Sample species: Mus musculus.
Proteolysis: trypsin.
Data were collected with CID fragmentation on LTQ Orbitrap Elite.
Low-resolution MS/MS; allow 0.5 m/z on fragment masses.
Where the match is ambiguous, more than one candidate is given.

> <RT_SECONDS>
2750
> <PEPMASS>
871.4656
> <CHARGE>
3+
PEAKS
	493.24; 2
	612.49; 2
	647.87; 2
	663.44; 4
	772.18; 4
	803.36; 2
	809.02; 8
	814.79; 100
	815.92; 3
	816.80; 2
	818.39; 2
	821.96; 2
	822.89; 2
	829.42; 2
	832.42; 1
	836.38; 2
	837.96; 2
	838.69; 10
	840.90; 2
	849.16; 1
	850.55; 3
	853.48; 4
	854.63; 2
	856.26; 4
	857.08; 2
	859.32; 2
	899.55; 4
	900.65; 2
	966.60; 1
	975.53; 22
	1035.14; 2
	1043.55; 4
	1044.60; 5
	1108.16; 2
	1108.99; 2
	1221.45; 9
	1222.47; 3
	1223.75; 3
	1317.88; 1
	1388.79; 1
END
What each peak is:
975.53: y17++
1221.45: y21++
814.79: y21+++
838.69: y22+++ +A
663.44: b6
1388.79: b13
822.89: b22+++
Peptide call: VAPEEHPTLLTEAPLNPK[Carboxymethyl]ANREK
How sure: very low